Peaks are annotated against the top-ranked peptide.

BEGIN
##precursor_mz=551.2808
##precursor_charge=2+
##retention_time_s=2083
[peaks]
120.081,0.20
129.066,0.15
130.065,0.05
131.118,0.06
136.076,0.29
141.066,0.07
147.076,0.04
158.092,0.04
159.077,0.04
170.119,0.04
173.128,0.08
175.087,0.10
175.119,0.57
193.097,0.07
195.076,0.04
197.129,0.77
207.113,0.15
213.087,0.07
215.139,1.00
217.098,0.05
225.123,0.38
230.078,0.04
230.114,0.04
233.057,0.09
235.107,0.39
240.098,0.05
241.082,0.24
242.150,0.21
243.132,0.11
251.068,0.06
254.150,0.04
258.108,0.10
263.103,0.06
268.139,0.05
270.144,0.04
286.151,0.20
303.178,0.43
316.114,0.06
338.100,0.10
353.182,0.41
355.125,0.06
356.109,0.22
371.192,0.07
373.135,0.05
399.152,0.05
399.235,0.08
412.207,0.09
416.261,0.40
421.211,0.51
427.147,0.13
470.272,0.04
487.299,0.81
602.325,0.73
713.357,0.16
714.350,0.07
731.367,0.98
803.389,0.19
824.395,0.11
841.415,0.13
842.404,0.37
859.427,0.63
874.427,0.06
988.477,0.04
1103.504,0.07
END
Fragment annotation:
mz,ion
175.119,y1 +R
303.178,y2 +Q
416.261,y3 +L
487.299,y4 +A
602.325,y5 +D
731.367,y6 +E
859.427,y7 +Q
243.132,b2 +EL
371.192,b3 +Q
158.092,y1-NH3
286.151,y2-NH3
399.235,y3-NH3
470.272,y4-NH3
713.357,y6-H2O
841.415,y7-H2O
842.404,y7-NH3
421.211,y7-H2O²⁺
225.123,b2-H2O
353.182,b3-H2O
215.139,a2
230.114,int(QE-CO)
240.098,int(QE-H2O)
242.150,int(LQ)
258.108,int(QE)
316.114,int(EDA)
355.125,int(QED-H2O)
373.135,int(QED)
Assignment: ELQEDALQR
Confidence: 99%
Formula: C45H76N14O18 | Intensity explained: 66% | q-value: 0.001 | Protein: PD-(D/E)XK endonuclease-like domain-containing protein (GCM10007049_35070, A0A918UVN8) | Residues: 448-456 | Species: Echinicola pacifica

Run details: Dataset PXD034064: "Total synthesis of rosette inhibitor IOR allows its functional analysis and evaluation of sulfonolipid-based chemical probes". Protease for the digest: trypsin.